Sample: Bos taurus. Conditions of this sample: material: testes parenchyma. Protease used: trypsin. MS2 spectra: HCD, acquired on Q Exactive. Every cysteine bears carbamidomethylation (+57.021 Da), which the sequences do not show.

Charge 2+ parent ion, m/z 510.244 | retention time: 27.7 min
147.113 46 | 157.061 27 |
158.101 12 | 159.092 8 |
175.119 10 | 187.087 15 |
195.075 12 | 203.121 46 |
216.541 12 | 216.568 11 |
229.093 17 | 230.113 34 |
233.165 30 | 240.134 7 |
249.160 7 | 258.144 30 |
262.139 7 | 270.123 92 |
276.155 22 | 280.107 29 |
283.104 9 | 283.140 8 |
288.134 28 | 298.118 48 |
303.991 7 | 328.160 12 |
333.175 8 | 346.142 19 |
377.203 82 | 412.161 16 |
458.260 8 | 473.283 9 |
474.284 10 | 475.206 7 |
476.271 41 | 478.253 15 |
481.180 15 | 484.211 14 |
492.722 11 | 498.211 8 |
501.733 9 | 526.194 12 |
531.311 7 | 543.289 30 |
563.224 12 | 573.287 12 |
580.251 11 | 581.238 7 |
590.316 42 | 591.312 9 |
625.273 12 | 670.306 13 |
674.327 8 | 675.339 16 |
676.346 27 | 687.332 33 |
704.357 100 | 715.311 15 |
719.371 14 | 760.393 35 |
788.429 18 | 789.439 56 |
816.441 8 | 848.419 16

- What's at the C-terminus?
  K (lysine).

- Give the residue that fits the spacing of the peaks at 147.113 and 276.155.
  A gap of 129.042 fits glutamate (E), residue mass 129.043.

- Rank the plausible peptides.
  EWNNVTEK
Confidence: 99%

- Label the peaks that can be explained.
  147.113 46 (y1) | 157.061 27 (n/a) |
158.101 12 (n/a) | 159.092 8 (imm W) |
175.119 10 (n/a) | 187.087 15 (n/a) |
195.075 12 (n/a) | 203.121 46 (n/a) |
216.541 12 (n/a) | 216.568 11 (n/a) |
229.093 17 (int(NN)) | 230.113 34 (n/a) |
233.165 30 (n/a) | 240.134 7 (n/a) |
249.160 7 (n/a) | 258.144 30 (y2-H2O) |
262.139 7 (n/a) | 270.123 92 (n/a) |
276.155 22 (y2) | 280.107 29 (n/a) |
283.104 9 (n/a) | 283.140 8 (n/a) |
288.134 28 (a2) | 298.118 48 (b2-H2O) |
303.991 7 (n/a) | 328.160 12 (int(NNV)) |
333.175 8 (n/a) | 346.142 19 (n/a) |
377.203 82 (y3) | 412.161 16 (b3-H2O) |
458.260 8 (y4-H2O) | 473.283 9 (n/a) |
474.284 10 (n/a) | 475.206 7 (n/a) |
476.271 41 (y4) | 478.253 15 (n/a) |
481.180 15 (n/a) | 484.211 14 (n/a) |
492.722 11 (n/a) | 498.211 8 (n/a) |
501.733 9 (parent-NH3^2) | 526.194 12 (n/a) |
531.311 7 (n/a) | 543.289 30 (n/a) |
563.224 12 (n/a) | 573.287 12 (y5-NH3) |
580.251 11 (n/a) | 581.238 7 (n/a) |
590.316 42 (y5) | 591.312 9 (n/a) |
625.273 12 (b5-H2O) | 670.306 13 (n/a) |
674.327 8 (n/a) | 675.339 16 (n/a) |
676.346 27 (n/a) | 687.332 33 (y6-NH3) |
704.357 100 (y6) | 715.311 15 (n/a) |
719.371 14 (n/a) | 760.393 35 (n/a) |
788.429 18 (n/a) | 789.439 56 (n/a) |
816.441 8 (n/a) | 848.419 16 (n/a)

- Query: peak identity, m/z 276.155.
  The peak at m/z 276.155 is y2: the last 2 residues (EK), charge 1+.